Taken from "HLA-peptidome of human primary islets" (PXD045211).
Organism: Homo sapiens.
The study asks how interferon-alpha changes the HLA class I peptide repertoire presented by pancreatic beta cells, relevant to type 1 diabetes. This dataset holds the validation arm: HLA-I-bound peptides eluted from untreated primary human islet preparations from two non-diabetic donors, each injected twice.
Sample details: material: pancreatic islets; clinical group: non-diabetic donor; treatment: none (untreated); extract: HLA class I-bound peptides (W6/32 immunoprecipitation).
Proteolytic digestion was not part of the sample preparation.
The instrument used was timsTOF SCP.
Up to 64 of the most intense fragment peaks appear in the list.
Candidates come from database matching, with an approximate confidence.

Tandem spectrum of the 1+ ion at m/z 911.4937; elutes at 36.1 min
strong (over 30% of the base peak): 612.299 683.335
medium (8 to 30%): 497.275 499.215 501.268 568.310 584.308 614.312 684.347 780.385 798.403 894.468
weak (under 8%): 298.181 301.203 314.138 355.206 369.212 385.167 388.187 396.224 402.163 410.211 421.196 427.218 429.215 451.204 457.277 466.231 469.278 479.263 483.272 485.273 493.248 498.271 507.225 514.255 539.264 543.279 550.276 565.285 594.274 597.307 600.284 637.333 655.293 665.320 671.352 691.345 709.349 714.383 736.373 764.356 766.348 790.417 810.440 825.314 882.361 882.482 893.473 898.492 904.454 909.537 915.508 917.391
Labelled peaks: y5 543.279, y6 +A 614.312, y8 +PV 810.440, b3 +TPV 298.181, b4 +A 369.212, b5 +Q 497.275, b6 +A 568.310, b7 +D 683.335, b8 +P 780.385, b5-18 479.263, b7-18 665.320, a5 469.278, precursor-18 893.473, precursor-17 894.468, internal-PVAQ 396.224, b5 M+1 498.271, b7 M+1 684.347
Putative peptide: TPVAQADPL
Confidence: 0.99
Modifications: none; Precursor mass error: +11.4 ppm; Share of listed intensity explained: 40%; From protein: Caprin-1 (CAPRIN1, Q14444); Protein positions: 345-353; Residues whose order the peaks leave open: P2-V3